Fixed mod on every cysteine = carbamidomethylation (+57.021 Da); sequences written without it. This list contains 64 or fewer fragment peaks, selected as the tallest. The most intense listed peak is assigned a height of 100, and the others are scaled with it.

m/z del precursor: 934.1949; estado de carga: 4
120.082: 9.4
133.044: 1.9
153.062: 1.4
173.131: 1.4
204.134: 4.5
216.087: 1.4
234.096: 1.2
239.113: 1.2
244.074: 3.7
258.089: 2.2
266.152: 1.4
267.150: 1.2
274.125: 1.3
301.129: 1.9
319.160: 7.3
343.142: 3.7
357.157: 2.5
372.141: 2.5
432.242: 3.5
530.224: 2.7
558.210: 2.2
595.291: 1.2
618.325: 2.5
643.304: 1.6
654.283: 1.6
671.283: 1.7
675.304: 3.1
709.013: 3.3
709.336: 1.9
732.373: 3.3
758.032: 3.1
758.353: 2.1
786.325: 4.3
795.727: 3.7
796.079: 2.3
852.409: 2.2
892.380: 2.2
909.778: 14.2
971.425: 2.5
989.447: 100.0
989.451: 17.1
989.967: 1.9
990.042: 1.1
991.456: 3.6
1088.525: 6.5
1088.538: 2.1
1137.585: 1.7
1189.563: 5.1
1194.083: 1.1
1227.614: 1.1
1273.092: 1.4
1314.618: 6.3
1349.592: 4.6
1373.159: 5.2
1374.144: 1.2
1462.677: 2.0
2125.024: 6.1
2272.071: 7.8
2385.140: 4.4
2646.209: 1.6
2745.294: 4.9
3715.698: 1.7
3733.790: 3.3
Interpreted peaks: y2 at 204.134; y3 at 319.160; y4 at 432.242; y5 at 618.325; y6 at 732.373; y8 at 989.451; y9 at 1088.525; y10 at 1189.563; y10^2 at 595.291; y11 at 1349.592; y11^2 at 675.304; y12 at 1462.677; b2 at 239.113; b21 at 2125.024; b21^3 at 709.013; b22 at 2272.071; b22^3 at 758.032; b23 at 2385.140; b23^3 at 795.727; b24^2 at 1273.092; b25 at 2646.209; b26 at 2745.294; b26^2 at 1373.159; y8-H2O at 971.425; b25-H2O^2 at 1314.618; VPC internal at 357.157; PCNW internal at 558.210; PCNWLD internal at 786.325; imm F at 120.082; imm C(cam) at 133.044
Candidates:
1. HTKPGILSMANAGPNTN[Deamidated]GSQFFICTVPCNWLDGK	55%
2. HTKPGILSMANAGPN[Deamidated]TNGSQFFICTVPCNWLDGK	10%
3. HTKPGILSMAN[Deamidated]AGPNTNGSQFFICTVPCNWLDGK	10%
4. HTKPGILSMANAGPNTNGSQ[Deamidated]FFICTVPCNWLDGK	5%
The peaks do not settle the modification site.

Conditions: The sample: organism: Hordeum vulgare; material: seed embryo; extract: phosphopeptide enrichment (HAMMOC). Peptides were generated by digestion with trypsin. Recorded on TripleTOF 5600.